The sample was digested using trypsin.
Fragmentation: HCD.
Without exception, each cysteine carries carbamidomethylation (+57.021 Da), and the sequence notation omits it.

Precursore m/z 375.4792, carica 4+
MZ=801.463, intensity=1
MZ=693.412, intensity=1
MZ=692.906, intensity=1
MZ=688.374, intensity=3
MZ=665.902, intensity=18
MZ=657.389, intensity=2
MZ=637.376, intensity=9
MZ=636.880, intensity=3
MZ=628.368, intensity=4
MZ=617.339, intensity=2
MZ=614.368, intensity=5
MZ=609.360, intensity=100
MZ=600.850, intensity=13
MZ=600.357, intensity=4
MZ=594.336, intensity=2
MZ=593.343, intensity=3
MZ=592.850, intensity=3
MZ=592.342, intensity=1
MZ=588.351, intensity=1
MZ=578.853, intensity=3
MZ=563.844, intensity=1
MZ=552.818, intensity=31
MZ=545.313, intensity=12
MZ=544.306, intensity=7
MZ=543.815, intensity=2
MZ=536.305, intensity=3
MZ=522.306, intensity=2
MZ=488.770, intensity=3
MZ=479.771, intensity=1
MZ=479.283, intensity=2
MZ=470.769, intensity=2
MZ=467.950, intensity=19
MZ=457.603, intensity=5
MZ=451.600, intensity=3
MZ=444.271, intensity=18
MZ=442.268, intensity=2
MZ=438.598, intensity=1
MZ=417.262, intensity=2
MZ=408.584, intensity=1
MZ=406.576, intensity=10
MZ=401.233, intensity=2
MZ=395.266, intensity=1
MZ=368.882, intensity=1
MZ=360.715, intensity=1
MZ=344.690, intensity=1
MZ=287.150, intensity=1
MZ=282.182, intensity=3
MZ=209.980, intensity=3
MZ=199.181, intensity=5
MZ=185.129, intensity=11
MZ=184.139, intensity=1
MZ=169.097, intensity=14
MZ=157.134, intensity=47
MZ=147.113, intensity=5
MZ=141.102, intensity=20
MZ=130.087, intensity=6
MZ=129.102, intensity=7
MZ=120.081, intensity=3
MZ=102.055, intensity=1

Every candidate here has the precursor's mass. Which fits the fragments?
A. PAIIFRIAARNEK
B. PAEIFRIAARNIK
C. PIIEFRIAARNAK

Answer: A
Matches (b and y ions) = 19 for A, 6 for B and 3 for C.

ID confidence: very strong
Peak annotations: {"147.11": "y1", "617.34": "y5", "688.37": "y6", "344.69": "y6(2+)", "801.46": "y7", "401.23": "y7(2+)", "479.28": "y8(2+)", "552.82": "y9(2+)", "368.88": "y9(3+)", "609.36": "y10(2+)", "406.58": "y10(3+)", "665.90": "y11(2+)", "444.27": "y11(3+)", "467.95": "y12(3+)", "169.10": "b2", "282.18": "b3", "395.27": "b4", "408.58": "b11(3+)", "451.60": "b12(3+)", "129.10": "y1-H2O", "130.09": "y1-NH3", "470.77": "y8-NH3(2+)", "543.82": "y9-H2O(2+)", "544.31": "y9-NH3(2+)", "600.36": "y10-H2O(2+)", "600.85": "y10-NH3(2+)", "657.39": "y11-NH3(2+)", "692.91": "y12-NH3(2+)", "141.10": "a2", "157.13": "internal AI-CO", "185.13": "internal AI", "417.26": "internal IFR", "102.06": "imm. E", "120.08": "imm. F", "693.41": "y12-NH3(2+) isotope"}